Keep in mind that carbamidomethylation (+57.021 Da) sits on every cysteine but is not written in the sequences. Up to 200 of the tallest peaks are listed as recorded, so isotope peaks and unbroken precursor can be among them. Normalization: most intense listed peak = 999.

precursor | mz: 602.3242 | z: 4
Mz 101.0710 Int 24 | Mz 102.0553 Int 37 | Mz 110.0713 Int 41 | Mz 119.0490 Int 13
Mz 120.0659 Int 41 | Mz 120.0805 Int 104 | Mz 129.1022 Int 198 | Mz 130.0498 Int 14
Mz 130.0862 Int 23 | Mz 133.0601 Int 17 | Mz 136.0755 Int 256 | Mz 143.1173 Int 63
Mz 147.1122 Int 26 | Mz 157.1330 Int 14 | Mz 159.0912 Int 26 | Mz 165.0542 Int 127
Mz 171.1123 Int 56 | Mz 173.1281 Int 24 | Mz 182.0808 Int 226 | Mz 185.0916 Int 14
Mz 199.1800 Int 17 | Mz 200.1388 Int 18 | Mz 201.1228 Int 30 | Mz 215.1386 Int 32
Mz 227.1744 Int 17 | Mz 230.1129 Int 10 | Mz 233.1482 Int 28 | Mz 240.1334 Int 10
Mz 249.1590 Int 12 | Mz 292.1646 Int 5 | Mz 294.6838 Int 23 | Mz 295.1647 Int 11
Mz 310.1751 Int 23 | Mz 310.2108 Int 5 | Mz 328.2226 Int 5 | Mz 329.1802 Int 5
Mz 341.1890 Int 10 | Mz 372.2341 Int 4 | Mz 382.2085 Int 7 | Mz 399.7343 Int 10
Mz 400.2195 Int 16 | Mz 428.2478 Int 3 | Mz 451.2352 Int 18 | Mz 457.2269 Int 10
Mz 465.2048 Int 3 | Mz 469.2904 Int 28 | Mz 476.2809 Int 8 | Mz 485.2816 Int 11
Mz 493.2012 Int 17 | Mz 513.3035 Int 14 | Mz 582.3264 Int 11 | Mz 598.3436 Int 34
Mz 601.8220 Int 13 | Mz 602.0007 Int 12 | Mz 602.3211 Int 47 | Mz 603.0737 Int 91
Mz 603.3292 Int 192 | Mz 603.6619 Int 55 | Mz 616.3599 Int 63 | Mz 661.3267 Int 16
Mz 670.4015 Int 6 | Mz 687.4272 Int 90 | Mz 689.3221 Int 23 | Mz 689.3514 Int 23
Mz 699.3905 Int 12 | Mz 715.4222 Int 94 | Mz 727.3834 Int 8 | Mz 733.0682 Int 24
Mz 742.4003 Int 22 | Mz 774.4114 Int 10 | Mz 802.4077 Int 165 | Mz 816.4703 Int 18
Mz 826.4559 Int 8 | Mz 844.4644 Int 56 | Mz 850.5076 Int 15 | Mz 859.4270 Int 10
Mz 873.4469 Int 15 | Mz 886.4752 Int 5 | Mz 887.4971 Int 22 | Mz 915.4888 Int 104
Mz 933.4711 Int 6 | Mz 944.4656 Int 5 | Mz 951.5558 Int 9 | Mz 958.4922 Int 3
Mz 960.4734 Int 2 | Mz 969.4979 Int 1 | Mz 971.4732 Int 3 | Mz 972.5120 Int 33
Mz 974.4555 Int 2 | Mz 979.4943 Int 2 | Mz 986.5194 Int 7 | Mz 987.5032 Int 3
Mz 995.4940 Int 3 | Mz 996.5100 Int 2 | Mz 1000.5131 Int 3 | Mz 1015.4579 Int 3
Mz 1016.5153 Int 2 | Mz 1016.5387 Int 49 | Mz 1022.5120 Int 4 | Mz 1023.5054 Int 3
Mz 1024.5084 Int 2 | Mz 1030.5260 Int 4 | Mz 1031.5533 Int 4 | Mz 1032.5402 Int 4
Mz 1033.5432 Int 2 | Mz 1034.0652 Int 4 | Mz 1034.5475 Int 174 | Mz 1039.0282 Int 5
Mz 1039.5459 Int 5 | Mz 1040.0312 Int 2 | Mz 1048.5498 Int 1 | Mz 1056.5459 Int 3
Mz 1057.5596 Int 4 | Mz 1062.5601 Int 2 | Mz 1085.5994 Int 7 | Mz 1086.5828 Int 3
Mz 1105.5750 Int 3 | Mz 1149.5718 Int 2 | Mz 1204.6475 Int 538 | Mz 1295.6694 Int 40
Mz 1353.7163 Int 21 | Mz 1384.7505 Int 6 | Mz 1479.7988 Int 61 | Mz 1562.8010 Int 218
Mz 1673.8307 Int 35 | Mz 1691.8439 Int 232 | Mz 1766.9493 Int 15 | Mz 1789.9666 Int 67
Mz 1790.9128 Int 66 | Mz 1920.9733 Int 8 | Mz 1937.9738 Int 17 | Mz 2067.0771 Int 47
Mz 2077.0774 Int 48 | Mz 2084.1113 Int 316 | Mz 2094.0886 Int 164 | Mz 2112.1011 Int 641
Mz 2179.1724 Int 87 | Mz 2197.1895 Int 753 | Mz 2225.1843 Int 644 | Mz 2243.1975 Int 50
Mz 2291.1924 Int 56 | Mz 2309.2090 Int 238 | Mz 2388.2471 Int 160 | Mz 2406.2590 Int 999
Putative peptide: PSRKFVEGEVVRGRWPGSSLY
Confidence: probable, 90%
Modifications: none; Elemental formula: C109H168N32O30; Calculated mass: 2405.2604 Da; Precursor mass error: +3.0 ppm; Matched intensity: 62%; Backbone bonds with an ion: 10 of 20; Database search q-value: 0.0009; Protein match: Delta(14)-sterol reductase LBR (Lbr, Q3U9G9); Location: 2-22; Protein's organism: Mus musculus; Observed mass: 2405.268 Da; Stretches of unproven order: G8-E9, V10-S19
Peak assignments: 182.08 y1 +Y, 295.16 y2 +L, 1562.80 y14, 1691.84 y15 +E, 1790.91 y16 +V, 1937.97 y17 +F, 969.50 y17++, 2309.21 y20 +SRK, 185.09 b2 +PS, 341.19 b3 +R, 469.29 b4 +K, 616.36 b5 +F, 715.42 b6 +V, 844.46 b7 +E, 1030.53 b9 +GE, 2112.10 b19, 1056.55 b19++, 2225.18 b20 +L, 742.40 b20+++, 1673.83 y15-H2O, 2291.19 y20-H2O, 598.34 b5-H2O, 826.46 b7-H2O, 1766.95 b15-NH3, 2094.09 b19-H2O, 687.43 a6, 816.47 a7, 2084.11 a19, 2197.19 a20, 602.32 parent++++, 2406.26 parent, 372.23 internal-SRK, 102.06 immonium E, 120.08 immonium F, 136.08 immonium Y, 159.09 immonium W

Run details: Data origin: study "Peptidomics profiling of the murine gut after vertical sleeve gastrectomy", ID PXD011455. Species of origin: Mus musculus. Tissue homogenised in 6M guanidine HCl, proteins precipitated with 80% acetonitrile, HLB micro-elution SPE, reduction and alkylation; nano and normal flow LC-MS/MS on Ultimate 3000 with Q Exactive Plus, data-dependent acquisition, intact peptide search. Sample conditions: extract: 80% acetonitrile supernatant, HLB solid phase extraction, reduced and alkylated peptides. No protease digestion was performed before the peptides were measured.